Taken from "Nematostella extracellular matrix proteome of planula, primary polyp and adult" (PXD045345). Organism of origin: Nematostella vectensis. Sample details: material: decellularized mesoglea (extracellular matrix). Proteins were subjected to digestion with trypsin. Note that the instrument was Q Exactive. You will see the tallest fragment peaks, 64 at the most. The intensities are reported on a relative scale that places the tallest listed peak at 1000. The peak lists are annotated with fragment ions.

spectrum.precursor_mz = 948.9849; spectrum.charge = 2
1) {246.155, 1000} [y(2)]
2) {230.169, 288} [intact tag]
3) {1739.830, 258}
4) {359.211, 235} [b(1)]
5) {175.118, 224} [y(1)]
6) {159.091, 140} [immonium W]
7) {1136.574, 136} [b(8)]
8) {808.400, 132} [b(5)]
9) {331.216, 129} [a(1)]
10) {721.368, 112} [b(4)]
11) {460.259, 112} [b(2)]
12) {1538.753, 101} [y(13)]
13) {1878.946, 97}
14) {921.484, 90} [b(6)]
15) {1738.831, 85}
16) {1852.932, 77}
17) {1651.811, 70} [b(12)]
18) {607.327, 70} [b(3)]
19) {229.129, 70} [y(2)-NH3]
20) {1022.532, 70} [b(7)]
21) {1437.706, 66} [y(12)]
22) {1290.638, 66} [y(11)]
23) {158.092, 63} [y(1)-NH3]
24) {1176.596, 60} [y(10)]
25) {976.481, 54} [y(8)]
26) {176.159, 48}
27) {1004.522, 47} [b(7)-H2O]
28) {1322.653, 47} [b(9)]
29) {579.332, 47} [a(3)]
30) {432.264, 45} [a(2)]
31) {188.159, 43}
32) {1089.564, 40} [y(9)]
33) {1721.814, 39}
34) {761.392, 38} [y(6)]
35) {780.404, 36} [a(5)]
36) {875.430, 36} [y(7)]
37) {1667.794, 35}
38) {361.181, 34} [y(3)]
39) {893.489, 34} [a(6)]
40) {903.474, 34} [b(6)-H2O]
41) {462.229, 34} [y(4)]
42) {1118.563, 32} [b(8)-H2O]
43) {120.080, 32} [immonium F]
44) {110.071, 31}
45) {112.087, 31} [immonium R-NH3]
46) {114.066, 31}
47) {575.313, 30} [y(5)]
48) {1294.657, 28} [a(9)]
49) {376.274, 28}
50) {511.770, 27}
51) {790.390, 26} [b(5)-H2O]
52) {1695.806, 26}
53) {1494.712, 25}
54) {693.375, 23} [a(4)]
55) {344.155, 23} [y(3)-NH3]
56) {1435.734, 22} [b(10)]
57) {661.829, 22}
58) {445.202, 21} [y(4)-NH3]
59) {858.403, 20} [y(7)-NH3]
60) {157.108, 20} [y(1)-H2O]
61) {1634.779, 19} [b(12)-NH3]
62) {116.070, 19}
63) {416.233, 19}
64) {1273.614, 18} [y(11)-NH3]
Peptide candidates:
1. (tmt)-ETFNSLTNWLTDAR (confidence 0.99)
Elemental formula: C81[13C]4H130N21[15N]O27
Calculated monoisotopic mass: 1895.9580 Da
Error: -1.5 ppm
Bond coverage: 13 of 13
Protein: small monomeric GTPase (NEMVEDRAFT_v1g236786, A7RZT6)
Taxon: Nematostella vectensis
Precursor neutral mass: 1895.955 Da
Stretches of unproven order: none